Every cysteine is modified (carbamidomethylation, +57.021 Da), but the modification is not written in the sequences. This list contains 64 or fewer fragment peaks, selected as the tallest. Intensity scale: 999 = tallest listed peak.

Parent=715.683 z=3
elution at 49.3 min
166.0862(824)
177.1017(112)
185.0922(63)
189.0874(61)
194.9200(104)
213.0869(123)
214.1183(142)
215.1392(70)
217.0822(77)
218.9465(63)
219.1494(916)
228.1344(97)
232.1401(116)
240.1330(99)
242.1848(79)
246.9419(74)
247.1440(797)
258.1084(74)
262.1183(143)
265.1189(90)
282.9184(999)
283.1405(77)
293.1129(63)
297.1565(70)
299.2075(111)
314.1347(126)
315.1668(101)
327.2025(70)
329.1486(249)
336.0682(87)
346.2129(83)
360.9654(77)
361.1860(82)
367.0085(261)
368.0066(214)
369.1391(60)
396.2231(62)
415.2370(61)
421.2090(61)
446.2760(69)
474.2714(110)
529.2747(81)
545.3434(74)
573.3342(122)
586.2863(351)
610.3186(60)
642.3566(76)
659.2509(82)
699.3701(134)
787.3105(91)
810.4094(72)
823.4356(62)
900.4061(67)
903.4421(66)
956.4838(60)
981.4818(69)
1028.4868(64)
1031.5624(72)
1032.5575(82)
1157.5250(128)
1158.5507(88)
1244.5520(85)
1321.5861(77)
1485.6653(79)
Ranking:
1. VFVGGLSPDTSEEQIKEYF | very high
Chemical formula: C98H145N21O33
Monoisotopic mass: 2144.0314 Da
Backbone bonds with an ion: 9 of 18
Protein: Heterogeneous nuclear ribonucleoprotein D-like (HNRNPDL, O14979)
Protein positions: 235-253
Order taken from the database: V1-F2, G4-L6, P8-E12, E13-Q14, K16-E17
Annotated peaks: y1 166.0862, internal SP 185.0922, internal TS 189.0874, internal PD 213.0869, internal VGG 214.1183, internal DT 217.0822, a2 219.1494, internal GGL 228.1344, internal IK 242.1848, b2 247.1440, internal EQ 258.1084, internal EY-CO 265.1189, internal EY 293.1129, internal PDT 314.1347, internal GGLS 315.1668, internal VGGL 327.2025, y2 329.1486, b3 346.2129, internal FVGG 361.1860, internal KEY 421.2090, a6 545.3434, b6 573.3342, y4 586.2863, b7-H2O 642.3566, internal PDTSEE 659.2509, y5 699.3701, y6-NH3 810.4094, y7 956.4838, b18-H2O++ 981.4818, y12 1485.6653

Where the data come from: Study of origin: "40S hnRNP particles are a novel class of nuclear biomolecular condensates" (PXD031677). Biological source: Homo sapiens. Proteolysis was carried out with trypsin.